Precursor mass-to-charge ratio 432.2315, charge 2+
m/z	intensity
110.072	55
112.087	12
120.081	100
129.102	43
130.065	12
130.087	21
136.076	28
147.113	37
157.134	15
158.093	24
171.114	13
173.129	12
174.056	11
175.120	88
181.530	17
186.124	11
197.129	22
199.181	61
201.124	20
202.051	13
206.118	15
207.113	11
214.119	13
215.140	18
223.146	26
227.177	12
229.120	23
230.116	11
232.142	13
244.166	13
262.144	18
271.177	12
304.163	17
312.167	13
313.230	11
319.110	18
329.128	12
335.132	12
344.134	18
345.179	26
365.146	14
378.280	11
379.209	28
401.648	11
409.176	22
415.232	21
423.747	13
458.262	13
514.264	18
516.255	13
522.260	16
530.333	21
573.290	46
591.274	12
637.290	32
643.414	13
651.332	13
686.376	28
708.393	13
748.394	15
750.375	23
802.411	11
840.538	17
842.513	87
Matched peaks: [(147.11, "y1"), (262.14, "y2"), (409.18, "y3"), (522.26, "y4"), (637.29, "y5"), (750.38, "y6"), (227.18, "b2"), (129.10, "y1-H2O"), (130.09, "y1-NH3"), (345.18, "y3-CH4SO"), (458.26, "y4-CH4SO"), (573.29, "y5-CH4SO"), (686.38, "y6-CH4SO"), (199.18, "a2")]
Candidates, best first:
1) ILDLM(ox)DK: 99%
Mass error: +1.7 ppm
Bond coverage: 6 of 6
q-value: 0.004
Taxon: Drosophila melanogaster
Neutral mass: 862.448 Da

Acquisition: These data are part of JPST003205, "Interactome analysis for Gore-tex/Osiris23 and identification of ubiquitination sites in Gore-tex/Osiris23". The sample was obtained from Drosophila melanogaster. Sample conditions: strain: Schneider 2 (S2) cells; material: cultured cells; medium: Sf-900II serum-free medium. The peptides come from proteins digested with trypsin.